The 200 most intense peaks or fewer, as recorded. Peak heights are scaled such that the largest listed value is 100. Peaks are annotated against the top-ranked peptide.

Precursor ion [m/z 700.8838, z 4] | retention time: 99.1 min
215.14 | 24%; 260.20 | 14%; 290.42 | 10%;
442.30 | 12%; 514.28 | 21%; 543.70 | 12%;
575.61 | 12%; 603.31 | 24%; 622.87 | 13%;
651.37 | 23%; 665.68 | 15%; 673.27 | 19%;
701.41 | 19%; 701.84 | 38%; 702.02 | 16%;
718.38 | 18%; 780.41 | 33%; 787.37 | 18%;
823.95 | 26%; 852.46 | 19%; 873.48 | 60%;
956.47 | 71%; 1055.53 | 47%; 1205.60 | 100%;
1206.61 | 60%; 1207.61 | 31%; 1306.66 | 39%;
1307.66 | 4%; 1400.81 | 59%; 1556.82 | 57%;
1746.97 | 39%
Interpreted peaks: 1205.60 = y11; 956.47 = b9; 873.48 = y16^2+; 1206.61 = y11 13C; 1055.53 = b10; 1306.66 = y12; 780.41 = y6; 823.95 = y15^2+; 603.31 = y11^2+; 651.37 = y5; 260.20 = y2; 442.30 = int(VIKT); 1307.66 = y12 13C
Interpretation: GLIGKEQDDVVVIKTPGGDVEYEVLK
Conf.: high, 90%
Calculated monoisotopic mass: 2799.4906 Da; Mass error: +5.5 ppm; Share of listed intensity explained: 54%; Backbone bonds with an ion: 8 of 25; Residues whose order the peaks leave open: G1-D9, V12-K14, P16-V20, Y22-V24, L25-K26

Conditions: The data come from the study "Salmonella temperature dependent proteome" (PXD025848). Source species: Salmonella enterica subsp. enterica serovar Typhimurium str. 14028S. Conditions of this sample: strain: 14028s (NCTC 12023); genotype: wild type; material: whole cell lysate; treatment: growth temperature 20 °C; medium: LB medium. Protein cleavage by trypsin. Run on Q Exactive.